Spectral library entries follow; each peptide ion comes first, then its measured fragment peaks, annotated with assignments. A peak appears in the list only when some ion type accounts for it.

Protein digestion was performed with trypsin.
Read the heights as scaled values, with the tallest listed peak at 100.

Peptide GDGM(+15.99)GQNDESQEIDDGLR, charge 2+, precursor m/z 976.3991
moz 345.224; intensity 70; assignment y3
moz 377.113; intensity 15; assignment b4
moz 460.251; intensity 42; assignment y4
moz 544.187; intensity 11; assignment b6-H2O
moz 575.280; intensity 79; assignment y5
moz 688.365; intensity 49; assignment y6
moz 799.398; intensity 13; assignment y7-H2O
moz 817.406; intensity 53; assignment y7
moz 945.462; intensity 39; assignment y8
moz 1032.496; intensity 100; assignment y9
moz 1143.533; intensity 22; assignment y10-H2O
moz 1161.542; intensity 53; assignment y10
moz 1276.564; intensity 60; assignment y11
moz 1390.607; intensity 86; assignment y12
moz 1575.687; intensity 29; assignment y14
Conf.: confident

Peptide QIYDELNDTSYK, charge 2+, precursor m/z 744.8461
moz 136.075; intensity 100; assignment imm Y
moz 224.138; intensity 19; assignment b2-H2O
moz 310.176; intensity 16; assignment y2
moz 408.141; intensity 16; assignment internal YDE
moz 498.257; intensity 25; assignment y4
moz 503.214; intensity 13; assignment b4-NH3
moz 613.282; intensity 17; assignment y5
moz 727.331; intensity 70; assignment y6
moz 840.409; intensity 52; assignment y7
moz 951.443; intensity 13; assignment y8-H2O
moz 969.458; intensity 34; assignment y8
moz 973.428; intensity 15; assignment b8-H2O
moz 1084.478; intensity 62; assignment y9
moz 1247.544; intensity 89; assignment y10
Conf.: confident

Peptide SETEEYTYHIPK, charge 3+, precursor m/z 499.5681
moz 110.071; intensity 87; assignment imm H
moz 136.075; intensity 79; assignment imm Y
moz 189.088; intensity 100; assignment a2
moz 217.084; intensity 57; assignment b2
moz 244.162; intensity 88; assignment y2
moz 357.252; intensity 10; assignment y3
moz 414.216; intensity 18; assignment internal YHI
moz 515.263; intensity 15; assignment internal TYHI
moz 565.248; intensity 11; assignment internal YTYH
moz 657.372; intensity 16; assignment y5
moz 758.424; intensity 20; assignment y6
moz 921.492; intensity 29; assignment y7
moz 1050.531; intensity 16; assignment y8
Conf.: confident

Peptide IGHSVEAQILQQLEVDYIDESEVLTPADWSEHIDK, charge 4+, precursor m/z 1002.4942
moz 101.070; intensity 11; assignment imm Q
moz 136.075; intensity 11; assignment imm Y
moz 242.149; intensity 15; assignment internal QI
moz 257.125; intensity 8; assignment internal QQ
moz 279.098; intensity 5; assignment internal DY
moz 370.206; intensity 7; assignment internal LQQ
moz 494.269; intensity 5; assignment b5
moz 623.314; intensity 8; assignment b6
moz 694.352; intensity 12; assignment b7
moz 728.352; intensity 8; assignment y6
moz 822.411; intensity 73; assignment b8
moz 907.497; intensity 5; assignment a9
moz 914.436; intensity 15; assignment y7
moz 935.495; intensity 77; assignment b9
moz 1029.466; intensity 7; assignment y8
moz 1048.578; intensity 30; assignment b10
moz 1100.503; intensity 5; assignment y9
moz 1176.632; intensity 15; assignment b11
moz 1197.555; intensity 100; assignment y10
moz 1298.600; intensity 45; assignment y11
moz 1304.697; intensity 24; assignment b12
moz 1411.686; intensity 25; assignment y12
moz 1510.759; intensity 9; assignment y13
moz 1760.925; intensity 5; assignment b16
moz 2461.151; intensity 9; assignment y21
moz 2572.199; intensity 5; assignment y22-H2O
moz 2590.194; intensity 11; assignment y22
moz 2703.247; intensity 9; assignment y23
moz 2814.308; intensity 5; assignment y24-NH3
Conf.: confident